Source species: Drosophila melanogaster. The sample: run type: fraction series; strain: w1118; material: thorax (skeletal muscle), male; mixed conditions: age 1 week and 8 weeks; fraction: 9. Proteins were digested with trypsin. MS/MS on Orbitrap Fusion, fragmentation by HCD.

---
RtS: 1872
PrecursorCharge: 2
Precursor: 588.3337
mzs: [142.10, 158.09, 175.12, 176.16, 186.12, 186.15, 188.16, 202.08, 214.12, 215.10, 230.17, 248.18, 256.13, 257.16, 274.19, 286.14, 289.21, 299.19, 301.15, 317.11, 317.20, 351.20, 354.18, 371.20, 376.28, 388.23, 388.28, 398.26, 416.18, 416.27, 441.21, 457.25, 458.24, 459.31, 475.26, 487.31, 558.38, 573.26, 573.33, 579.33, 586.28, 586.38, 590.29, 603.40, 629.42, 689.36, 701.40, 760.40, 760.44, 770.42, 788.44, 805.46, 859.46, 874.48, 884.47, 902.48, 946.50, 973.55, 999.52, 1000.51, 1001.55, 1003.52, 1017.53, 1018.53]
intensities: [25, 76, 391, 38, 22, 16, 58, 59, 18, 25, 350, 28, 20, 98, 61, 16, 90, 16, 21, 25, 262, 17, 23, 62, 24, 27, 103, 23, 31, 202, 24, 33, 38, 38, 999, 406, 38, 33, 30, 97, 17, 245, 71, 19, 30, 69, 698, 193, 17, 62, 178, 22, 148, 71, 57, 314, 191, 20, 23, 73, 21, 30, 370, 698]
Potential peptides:
#1 (tmt)-SVAVDSNVR [very high]
Modified residues: a TMT 6/10/11-plex tag on the N-terminus
Error: +1.7 ppm
Intensity explained: 76%
Backbone bonds with an ion: 8 of 8
Protein: Lipase 4, isoform C (Lip4, M9PCU5)
Residues: 60-68
Observed mass: 1174.653 Da
Interpreted peaks: y1 = 175.12 | y2 = 274.19 | y3 = 388.23 | y4 = 475.26 | y5 = 590.29 | y6 = 689.36 | y7 = 760.40 | y8 = 859.46 | b1 = 317.20 | b2 = 416.27 | b3 = 487.31 | b4 = 586.38 | b5 = 701.40 | b6 = 788.44 | b7 = 902.48 | b8 = 1001.55 | y1-NH3 = 158.09 | y2-NH3 = 257.16 | y3-NH3 = 371.20 | y4-H2O = 457.25 | y4-NH3 = 458.24 | y5-NH3 = 573.26 | b2-H2O = 398.26 | b6-H2O = 770.42 | b7-H2O = 884.47 | a1 = 289.21 | a2 = 388.28 | a3 = 459.31 | a4 = 558.38 | a6 = 760.44 | a7 = 874.48 | a8 = 973.55 | p-H2O²⁺ = 579.33 | internal NV-CO = 186.12 | internal SN = 202.08 | internal NV = 214.12 | internal VD = 215.10 | internal AVD = 286.14 | internal SNV = 301.15 | internal DSN = 317.11 | internal VDSN = 416.18 | whole tag = 230.17